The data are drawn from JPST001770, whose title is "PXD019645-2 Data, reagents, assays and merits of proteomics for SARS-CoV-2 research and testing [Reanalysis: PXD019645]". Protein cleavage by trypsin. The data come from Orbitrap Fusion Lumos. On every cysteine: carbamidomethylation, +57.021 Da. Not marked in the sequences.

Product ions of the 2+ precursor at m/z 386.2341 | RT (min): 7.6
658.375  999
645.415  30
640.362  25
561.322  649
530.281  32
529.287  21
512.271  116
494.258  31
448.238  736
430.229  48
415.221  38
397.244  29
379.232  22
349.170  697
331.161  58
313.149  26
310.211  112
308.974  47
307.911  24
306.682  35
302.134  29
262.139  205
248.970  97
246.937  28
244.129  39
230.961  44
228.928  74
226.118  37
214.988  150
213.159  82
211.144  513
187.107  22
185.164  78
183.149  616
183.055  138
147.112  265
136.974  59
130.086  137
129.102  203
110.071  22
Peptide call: LPLVSDK
Estimated confidence: 0.99
Calculated monoisotopic mass: 770.4538 Da
Mass error: -0.2 ppm
Intensity explained: 86%
Bond coverage: 6 of 6
Precursor neutral mass: 770.454 Da
Order not shown by the fragments: none
Matched peaks: 129.102 (y1-H2O) | 130.086 (y1-NH3) | 147.112 (y1) | 183.149 (a2) | 185.164 (LV-CO internal) | 187.107 (VS internal) | 211.144 (b2) | 213.159 (LV internal) | 244.129 (y2-H2O) | 262.139 (y2) | 302.134 (VSD internal) | 310.211 (PLV internal) | 331.161 (y3-H2O) | 349.170 (y3) | 397.244 (PLVS internal) | 415.221 (LVSD internal) | 430.229 (y4-H2O) | 448.238 (y4) | 512.271 (PLVSD internal) | 561.322 (y5) | 640.362 (y6-H2O) | 658.375 (y6)